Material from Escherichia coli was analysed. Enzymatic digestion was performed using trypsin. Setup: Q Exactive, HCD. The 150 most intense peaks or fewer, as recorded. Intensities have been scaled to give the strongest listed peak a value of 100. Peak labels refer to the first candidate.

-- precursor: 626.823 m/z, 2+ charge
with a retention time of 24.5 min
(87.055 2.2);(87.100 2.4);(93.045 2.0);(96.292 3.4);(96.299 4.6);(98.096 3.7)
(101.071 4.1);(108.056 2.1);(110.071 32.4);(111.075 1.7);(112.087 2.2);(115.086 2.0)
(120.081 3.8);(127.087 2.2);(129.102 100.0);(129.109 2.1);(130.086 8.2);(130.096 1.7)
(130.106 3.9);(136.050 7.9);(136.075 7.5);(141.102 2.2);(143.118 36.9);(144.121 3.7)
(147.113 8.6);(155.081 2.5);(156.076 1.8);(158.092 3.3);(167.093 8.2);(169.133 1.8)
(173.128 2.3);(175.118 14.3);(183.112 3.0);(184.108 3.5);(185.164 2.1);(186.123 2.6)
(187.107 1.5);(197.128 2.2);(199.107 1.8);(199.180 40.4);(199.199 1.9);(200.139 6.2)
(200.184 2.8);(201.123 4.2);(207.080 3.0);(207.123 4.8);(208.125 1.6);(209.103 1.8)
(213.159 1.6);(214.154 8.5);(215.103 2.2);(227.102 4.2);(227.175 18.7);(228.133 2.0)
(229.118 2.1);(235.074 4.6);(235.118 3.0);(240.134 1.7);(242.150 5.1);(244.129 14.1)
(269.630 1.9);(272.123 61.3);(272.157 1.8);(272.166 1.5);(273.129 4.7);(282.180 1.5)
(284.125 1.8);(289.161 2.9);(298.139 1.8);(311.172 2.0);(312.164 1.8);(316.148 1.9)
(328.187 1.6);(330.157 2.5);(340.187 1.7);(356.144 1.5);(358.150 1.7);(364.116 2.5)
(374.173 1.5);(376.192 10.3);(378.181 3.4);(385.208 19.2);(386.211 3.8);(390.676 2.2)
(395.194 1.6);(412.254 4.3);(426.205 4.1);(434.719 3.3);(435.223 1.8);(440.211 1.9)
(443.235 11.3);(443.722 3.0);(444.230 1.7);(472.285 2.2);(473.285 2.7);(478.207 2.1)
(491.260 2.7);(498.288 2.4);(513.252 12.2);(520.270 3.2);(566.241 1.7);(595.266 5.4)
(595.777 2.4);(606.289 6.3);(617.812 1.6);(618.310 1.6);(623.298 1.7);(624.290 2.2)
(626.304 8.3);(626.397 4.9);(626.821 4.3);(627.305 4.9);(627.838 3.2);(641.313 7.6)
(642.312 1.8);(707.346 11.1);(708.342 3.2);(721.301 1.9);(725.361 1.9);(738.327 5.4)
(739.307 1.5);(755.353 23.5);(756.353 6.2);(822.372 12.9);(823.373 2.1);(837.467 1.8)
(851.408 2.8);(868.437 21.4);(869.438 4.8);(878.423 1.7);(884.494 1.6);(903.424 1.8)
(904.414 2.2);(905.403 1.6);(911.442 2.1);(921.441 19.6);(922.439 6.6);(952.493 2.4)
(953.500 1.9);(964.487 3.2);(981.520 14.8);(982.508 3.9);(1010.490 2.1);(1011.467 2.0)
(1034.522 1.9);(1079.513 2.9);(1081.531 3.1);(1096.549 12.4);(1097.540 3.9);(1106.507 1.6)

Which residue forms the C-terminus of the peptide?
R, that is, arginine.

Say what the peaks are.
* 175.12 = y1
* 289.16 = y2
* 376.19 = y3
* 513.25 = y4
* 641.31 = y5
* 755.35 = y6
* 378.18 = y6++
* 868.44 = y7
* 434.72 = y7++
* 981.52 = y8
* 491.26 = y8++
* 1096.55 = y9
* 272.12 = b2
* 385.21 = b3
* 498.29 = b4
* 964.49 = b8
* 158.09 = y1-NH3
* 623.30 = y5-H2O
* 624.29 = y5-NH3
* 738.33 = y6-NH3
* 851.41 = y7-NH3
* 426.21 = y7-NH3++
* 1079.51 = y9-NH3
* 129.10 = a1
* 244.13 = a2
* 617.81 = precursor-H2O++
* 618.31 = precursor-NH3++
* 626.82 = precursor++
* 199.18 = LL-CO internal
* 200.14 = LN-CO internal
* 201.12 = DL-CO internal
* 227.18 = LL internal
* 228.13 = LN internal
* 229.12 = DL internal
* 87.06 = imm(N)
* 101.07 = imm(Q)
* 110.07 = imm(H)
* 112.09 = imm(R-NH3)
* 111.08 = imm(H) isotope
* 200.18 = LL-CO internal isotope
* 273.13 = b2 isotope
* 386.21 = b3 isotope
* 435.22 = y7++ isotope
* 642.31 = y5 isotope
* 756.35 = y6 isotope
* 869.44 = y7 isotope

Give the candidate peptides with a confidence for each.
  (cam)-VDLLNQHSNR | fairly high, 85%
  something else | very low, 15%

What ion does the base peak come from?
m/z 129.102 represents a1, namely the first residue (V), charge 1+, minus CO.